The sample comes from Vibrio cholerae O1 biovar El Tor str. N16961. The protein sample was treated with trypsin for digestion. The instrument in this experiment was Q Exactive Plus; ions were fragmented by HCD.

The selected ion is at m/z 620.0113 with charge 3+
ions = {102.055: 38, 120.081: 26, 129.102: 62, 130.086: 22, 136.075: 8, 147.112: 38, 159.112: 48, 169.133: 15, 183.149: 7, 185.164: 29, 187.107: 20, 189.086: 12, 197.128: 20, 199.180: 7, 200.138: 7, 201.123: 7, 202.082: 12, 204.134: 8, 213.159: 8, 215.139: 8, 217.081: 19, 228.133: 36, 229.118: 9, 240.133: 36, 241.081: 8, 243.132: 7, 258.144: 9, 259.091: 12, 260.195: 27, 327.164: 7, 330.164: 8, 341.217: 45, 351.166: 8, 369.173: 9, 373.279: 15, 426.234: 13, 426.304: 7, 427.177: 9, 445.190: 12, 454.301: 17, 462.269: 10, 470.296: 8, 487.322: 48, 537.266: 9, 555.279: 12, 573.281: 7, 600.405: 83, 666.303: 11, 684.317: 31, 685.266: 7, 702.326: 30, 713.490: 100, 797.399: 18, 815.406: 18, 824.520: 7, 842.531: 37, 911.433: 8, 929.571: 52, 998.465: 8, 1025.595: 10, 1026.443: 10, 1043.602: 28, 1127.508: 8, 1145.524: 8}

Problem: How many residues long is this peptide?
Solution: Peptide length = 16 residues.

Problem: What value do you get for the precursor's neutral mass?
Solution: With 1.00728 as the proton mass, (m/z − 1.00728) × 3 = 1857.012 Da.

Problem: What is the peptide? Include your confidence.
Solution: EKSVEELNSELLNLLK
Confidence: 0.99
Lower-ranked matches: none

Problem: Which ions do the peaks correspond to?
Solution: a1 (102.06), y1-H2O (129.10), y1-NH3 (130.09), y1 (147.11), internal SV-CO (159.11), internal SV (187.11), internal SE-CO (189.09), internal LN-CO (200.14), internal VE-CO (201.12), internal NS (202.08), internal EL-CO (215.14), internal SE (217.08), internal LN (228.13), internal VE (229.12), b2-H2O (240.13), internal EE-H2O (241.08), internal EL (243.13), b2 (258.14), internal EE (259.09), y2 (260.20), b3-H2O (327.16), internal SEL (330.16), internal LLN (341.22), y3 (373.28), b4-H2O (426.23), internal SVEE (445.19), internal LLNL (454.30), y4-NH3 (470.30), y4 (487.32), b5-H2O (555.28), b5 (573.28), y5 (600.41), b6-H2O (684.32), b6 (702.33), y6 (713.49), b7-H2O (797.40), b7 (815.41), y7-H2O (824.52), y7 (842.53), b9-H2O (998.47), y9-H2O (1025.60), y9 (1043.60), b10-H2O (1127.51), b10 (1145.52)

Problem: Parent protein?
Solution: Large ribosomal subunit protein uL29 (rpmC, Q9KNZ2), residues 8 to 23.

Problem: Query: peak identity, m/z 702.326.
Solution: m/z: 702.326 | Ion: b6 | Description: the first 6 residues (EKSVEE), charge 1+